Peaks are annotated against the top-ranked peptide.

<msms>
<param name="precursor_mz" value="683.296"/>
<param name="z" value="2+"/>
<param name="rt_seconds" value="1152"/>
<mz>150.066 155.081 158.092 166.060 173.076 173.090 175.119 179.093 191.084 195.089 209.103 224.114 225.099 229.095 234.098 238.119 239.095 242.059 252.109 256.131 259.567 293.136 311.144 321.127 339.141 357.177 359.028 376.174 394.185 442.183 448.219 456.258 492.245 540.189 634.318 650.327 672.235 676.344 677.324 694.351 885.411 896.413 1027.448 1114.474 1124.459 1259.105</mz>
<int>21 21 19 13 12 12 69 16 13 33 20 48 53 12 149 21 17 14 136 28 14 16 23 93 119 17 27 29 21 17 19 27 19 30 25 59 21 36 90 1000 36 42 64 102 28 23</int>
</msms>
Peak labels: 175.119 y1, 694.351 y6, 896.413 y8, 1027.448 y9, 1114.474 y10, 252.109 b3, 339.141 b4, 672.235 b7, 158.092 y1-17, 676.344 y6-18, 677.324 y6-17, 234.098 b3-18, 321.127 b4-18, 224.114 a3, 311.144 a4, 155.081 PG internal, 195.089 GH internal, 225.099 HS internal, 238.119 PGT-18 internal, 256.131 PGT internal, 357.177 PGTT internal
Sequences that fit: {"GGHSMSDPGTTYR": 0.90}
Mods: none
Formula: C55H84N18O21S
Share of listed intensity explained: 80%
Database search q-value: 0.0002
Source protein: Pyruvate dehydrogenase E1 component subunit alpha (MMYC01_201181, A0A175WGA1)
Taxon: Madurella mycetomatis
Precursor neutral mass: 1364.577 Da
Termini: one end was not made by the enzyme

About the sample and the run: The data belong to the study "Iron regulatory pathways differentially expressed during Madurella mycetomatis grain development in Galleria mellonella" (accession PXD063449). The sample is from Madurella mycetomatis. Conditions of this sample: strain: MM55; material: mycelia; treatment: iron limitation; time: 7 days; medium: iron-deplete yeast nitrogen base with glucose and glutamine, pH 6.5; extract: SDS lysate, FASP tryptic digest. Cleavage enzyme: trypsin. Instrument and fragmentation method: Q Exactive, HCD.